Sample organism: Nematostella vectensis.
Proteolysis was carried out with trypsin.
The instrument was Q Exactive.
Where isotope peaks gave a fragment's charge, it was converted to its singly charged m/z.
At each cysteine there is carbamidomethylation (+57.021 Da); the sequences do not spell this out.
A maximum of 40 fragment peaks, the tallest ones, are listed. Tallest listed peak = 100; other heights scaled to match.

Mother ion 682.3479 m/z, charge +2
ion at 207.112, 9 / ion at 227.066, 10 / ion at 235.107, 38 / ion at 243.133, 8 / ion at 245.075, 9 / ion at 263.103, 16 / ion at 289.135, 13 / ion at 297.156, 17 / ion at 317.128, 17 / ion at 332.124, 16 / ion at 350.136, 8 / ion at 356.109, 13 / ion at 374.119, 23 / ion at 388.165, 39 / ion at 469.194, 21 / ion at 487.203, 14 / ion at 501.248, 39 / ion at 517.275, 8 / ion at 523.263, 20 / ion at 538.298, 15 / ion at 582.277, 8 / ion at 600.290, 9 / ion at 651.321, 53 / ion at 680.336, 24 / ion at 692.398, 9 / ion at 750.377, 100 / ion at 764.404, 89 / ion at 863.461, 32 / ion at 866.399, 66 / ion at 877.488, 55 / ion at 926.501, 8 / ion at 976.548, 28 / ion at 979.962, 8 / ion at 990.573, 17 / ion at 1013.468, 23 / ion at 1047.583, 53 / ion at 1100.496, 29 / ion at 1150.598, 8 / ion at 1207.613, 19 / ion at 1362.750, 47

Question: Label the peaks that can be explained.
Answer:
m/z 764.404: y(6)+
m/z 877.488: y(7)+
m/z 651.321: y(5)+
m/z 374.119: b(3)+
m/z 469.194: b(4)-H2O+
m/z 523.263: y(4)+
m/z 990.573: y(8)+
m/z 487.203: b(4)+
m/z 356.109: b(3)-H2O+
m/z 227.066: b(2)-H2O+
m/z 245.075: b(2)+
m/z 600.290: b(5)+
m/z 582.277: b(5)-H2O+

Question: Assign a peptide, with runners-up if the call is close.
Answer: EDELLLQNFSR
P(correct): 99%

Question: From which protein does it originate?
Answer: Translocon-associated protein subunit gamma (NEMVEDRAFT_v1g243762, A7S9J2), residues 10 to 20.